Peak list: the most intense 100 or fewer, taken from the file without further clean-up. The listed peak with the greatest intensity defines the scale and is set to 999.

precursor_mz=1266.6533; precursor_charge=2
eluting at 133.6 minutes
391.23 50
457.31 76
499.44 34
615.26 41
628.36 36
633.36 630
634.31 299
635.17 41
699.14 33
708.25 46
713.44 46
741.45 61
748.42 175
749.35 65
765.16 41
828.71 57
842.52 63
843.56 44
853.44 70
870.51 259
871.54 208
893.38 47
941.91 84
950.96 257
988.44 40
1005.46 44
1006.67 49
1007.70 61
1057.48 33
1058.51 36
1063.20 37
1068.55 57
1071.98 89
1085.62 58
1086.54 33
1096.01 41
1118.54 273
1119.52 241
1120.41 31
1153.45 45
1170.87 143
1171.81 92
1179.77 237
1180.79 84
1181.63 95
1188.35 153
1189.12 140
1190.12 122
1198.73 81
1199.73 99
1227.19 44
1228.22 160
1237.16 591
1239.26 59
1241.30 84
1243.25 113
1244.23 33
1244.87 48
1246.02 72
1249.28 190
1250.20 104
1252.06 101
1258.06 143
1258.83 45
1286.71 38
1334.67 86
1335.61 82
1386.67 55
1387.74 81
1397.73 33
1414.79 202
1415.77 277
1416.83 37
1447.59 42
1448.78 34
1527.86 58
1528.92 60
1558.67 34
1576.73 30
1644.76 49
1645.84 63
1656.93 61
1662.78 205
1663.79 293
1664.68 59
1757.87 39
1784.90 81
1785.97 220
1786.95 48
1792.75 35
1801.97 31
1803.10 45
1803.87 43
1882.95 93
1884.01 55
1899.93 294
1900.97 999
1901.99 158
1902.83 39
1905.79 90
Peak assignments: 391.23 -> y3, 633.36 -> y5, 748.42 -> y6, 1005.46 -> y8, 1118.54 -> y9, 1334.67 -> y11, 1662.78 -> y14, 499.44 -> b2, 628.36 -> b3, 741.45 -> b4, 870.51 -> b5, 1085.62 -> b7, 1198.73 -> b8, 1414.79 -> b10, 1527.86 -> b11, 1784.90 -> b13, 1899.93 -> b14, 1179.77 -> b18^2+, 988.44 -> y8-17, 1558.67 -> y13-17, 1644.76 -> y14-18, 1645.84 -> y14-17, 853.44 -> b5-17, 1068.55 -> b7-17, 1181.63 -> b8-17, 1397.73 -> b10-17, 1882.95 -> b14-17, 713.44 -> a4, 842.52 -> a5, 634.31 -> y5 13C, 749.35 -> y6 13C, 1086.54 -> b7 13C, 1119.52 -> y9 13C, 1335.61 -> y11 13C, 1528.92 -> b11 13C, 1884.01 -> b14-17 13C
Hits:
  [TMT6plex]-IRELESQISELQEDLESER: confident
Calculated mass: 2531.2918 Da
Share of listed intensity explained: 39%
Cleavages seen: 12 of 18
Organism: Homo sapiens
Observed mass: 2531.292 Da

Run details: Sample: Homo sapiens. Cleavage enzyme: trypsin. Spectra from Orbitrap Fusion Lumos, fragmentation method CID. Fragments were measured at unit resolution, so match them within 0.5 m/z.